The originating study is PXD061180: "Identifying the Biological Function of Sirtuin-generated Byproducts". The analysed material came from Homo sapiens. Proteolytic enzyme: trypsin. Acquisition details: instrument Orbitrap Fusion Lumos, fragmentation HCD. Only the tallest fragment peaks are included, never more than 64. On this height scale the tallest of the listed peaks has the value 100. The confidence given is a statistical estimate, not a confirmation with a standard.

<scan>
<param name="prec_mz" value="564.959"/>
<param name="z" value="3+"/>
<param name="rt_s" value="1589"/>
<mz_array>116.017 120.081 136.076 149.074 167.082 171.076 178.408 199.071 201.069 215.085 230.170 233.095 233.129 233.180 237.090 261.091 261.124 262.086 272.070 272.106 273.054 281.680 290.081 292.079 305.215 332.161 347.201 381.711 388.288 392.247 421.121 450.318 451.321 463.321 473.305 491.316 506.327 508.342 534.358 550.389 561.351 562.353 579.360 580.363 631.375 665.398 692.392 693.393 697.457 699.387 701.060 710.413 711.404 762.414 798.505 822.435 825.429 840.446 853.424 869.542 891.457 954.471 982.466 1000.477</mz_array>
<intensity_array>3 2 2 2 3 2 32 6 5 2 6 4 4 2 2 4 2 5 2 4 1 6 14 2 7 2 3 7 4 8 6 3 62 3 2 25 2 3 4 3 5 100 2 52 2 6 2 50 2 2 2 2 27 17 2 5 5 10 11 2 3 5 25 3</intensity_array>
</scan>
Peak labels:
  451.321 y1 +K(tmtpro)
  580.363 y2 +E
  711.404 y3 +M
  840.446 y4 +E
  1000.477 y5 +C(cam)
  392.247 b1 +(tmtpro)-S
  491.316 b2 +V
  562.353 b3 +A
  693.393 b4 +M
  853.424 b5 +C(cam)
  982.466 b6 +E
  281.680 y2-H2O++
  347.201 y3-H2O++
  822.435 y4-H2O
  473.305 b2-H2O
  463.321 a2
  534.358 a3
  665.398 a4
  825.429 a5
  954.471 a6
  233.095 int(EM-CO)
  261.091 int(EM)
  262.086 int(C(cam)E-CO)
  272.070 int(C(cam)E-H2O)
  290.081 int(C(cam)E)
  292.079 int(MC(cam))
  421.121 int(MC(cam)E)
  305.215 whole tag
Suggested sequence: (tmtpro)-SVAMC(cam)EMEK(tmtpro) (almost certain, 99%)
PTMs: a TMTpro tag on the N-terminus, carbamidomethylation on C5 and a TMTpro tag on K9 | Calculated monoisotopic mass: 1691.8542 Da | Source protein: Rho-associated protein kinase 1 (ROCK1, Q13464) | Species: Homo sapiens | Precursor neutral mass: 1691.855 Da | Residues the ladder does not order: none